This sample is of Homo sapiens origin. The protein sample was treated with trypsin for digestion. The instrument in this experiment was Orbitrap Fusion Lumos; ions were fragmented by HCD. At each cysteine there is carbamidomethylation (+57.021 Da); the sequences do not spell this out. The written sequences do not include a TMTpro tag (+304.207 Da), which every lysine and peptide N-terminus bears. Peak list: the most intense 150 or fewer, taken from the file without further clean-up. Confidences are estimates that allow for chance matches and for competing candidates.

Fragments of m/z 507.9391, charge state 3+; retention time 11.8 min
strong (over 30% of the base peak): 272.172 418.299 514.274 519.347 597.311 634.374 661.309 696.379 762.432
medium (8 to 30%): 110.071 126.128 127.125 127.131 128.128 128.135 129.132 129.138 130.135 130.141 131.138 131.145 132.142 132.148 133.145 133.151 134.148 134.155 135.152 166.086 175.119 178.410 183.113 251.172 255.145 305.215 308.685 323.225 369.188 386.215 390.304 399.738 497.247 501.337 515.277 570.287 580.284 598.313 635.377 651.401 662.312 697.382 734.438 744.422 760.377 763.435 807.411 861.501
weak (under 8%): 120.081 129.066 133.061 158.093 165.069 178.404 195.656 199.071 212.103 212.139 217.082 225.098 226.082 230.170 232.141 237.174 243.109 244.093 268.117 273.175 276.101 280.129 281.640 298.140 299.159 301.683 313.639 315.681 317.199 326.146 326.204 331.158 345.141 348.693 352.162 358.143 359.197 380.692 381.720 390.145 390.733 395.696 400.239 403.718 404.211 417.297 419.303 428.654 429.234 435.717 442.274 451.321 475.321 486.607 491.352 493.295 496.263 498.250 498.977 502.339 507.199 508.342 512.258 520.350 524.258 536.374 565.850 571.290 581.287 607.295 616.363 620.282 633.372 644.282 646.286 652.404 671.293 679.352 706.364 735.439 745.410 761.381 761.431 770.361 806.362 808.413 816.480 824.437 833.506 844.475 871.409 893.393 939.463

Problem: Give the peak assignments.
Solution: 597.31: y5-CH4SO, 634.37: b3, 762.43: b4, 418.30: b1, 661.31: y5, 514.27: y4, 272.17: y2, 519.35: b2, 696.38: y6-CH4SO, 386.22: y3, 501.34: b2-H2O, 305.22: intact tag, 130.14: reporter ion, 132.15: reporter ion, 598.31: y5-CH4SO isotope, 129.13: reporter ion, 131.15: reporter ion, 255.15: y2-NH3, 132.14: reporter ion, 133.15: reporter ion, 128.14: reporter ion, 763.44: b4 isotope, 497.25: y4-NH3, 134.15: reporter ion, 133.15: reporter ion, 127.13: reporter ion, 129.14: reporter ion, 128.13: reporter ion, 127.13: reporter ion, 175.12: y1, 734.44: a4, 135.15: reporter ion, 131.14: reporter ion, 134.16: reporter ion, 635.38: b3 isotope, 760.38: y6, 662.31: y5 isotope, 126.13: reporter ion, 130.14: reporter ion, 390.30: a1, 369.19: y3-NH3, 861.50: b5, 515.28: y4 isotope, 697.38: y6-CH4SO isotope, 744.42: b4-H2O, 217.08: int TD, 299.16: y5-CH4SO²⁺, 644.28: y5-NH3, 419.30: b1 isotope, 244.09: int DQ, 496.26: y4-H2O, 331.16: y5²⁺, 616.36: b3-H2O, 844.48: b5-NH3, 276.10: int M[Oxidation]Q, 520.35: b2 isotope, 199.07: int TD-H2O, 824.44: y7-CH4SO, 761.38: y6 isotope, 871.41: y7-NH3, 833.51: a5, 348.69: y6-CH4SO²⁺, 273.18: y2 isotope, 390.15: int M[Oxidation]QN, 498.25: y4-NH3 isotope, 212.10: int NP, 502.34: b2-H2O isotope, 158.09: y1-NH3, 939.46: y8-CH4SO, 491.35: a2, 745.41: b4-NH3, 380.69: y6²⁺, 735.44: a4 isotope, 486.61: parent-CH4SO³⁺, 243.11: int QN, 345.14: int TDQ

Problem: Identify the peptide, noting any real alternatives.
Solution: LTDQVM[Oxidation]QNPR
Probability correct: 0.99

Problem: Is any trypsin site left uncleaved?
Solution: No missed cleavages.